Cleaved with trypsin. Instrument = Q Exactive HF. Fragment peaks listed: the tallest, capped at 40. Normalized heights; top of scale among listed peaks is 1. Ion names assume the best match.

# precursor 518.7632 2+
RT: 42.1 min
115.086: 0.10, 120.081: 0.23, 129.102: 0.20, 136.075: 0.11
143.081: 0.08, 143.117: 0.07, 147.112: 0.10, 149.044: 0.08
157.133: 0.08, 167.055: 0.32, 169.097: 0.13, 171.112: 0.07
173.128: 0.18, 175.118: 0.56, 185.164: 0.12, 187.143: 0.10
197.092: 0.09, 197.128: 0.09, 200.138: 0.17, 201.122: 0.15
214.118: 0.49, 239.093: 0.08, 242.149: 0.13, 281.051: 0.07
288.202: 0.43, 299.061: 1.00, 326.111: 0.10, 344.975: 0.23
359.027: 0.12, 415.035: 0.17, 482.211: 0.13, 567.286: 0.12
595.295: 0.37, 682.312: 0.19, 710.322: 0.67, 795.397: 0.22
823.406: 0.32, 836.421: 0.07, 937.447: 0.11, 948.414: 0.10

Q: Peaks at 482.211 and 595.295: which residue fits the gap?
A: The residue mass of leucine or isoleucine (L/I) is 113.084, which matches the gap of 113.084.

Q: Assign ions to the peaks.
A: 710.322 y5, 175.118 y1, 214.118 b2, 595.295 y4, 823.406 y6, 482.211 y3, 937.447 y7, 326.111 y2, 197.092 b2-NH3

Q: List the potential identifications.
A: {"VNIDLRC(triox)R": 0.90}

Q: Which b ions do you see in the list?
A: b2.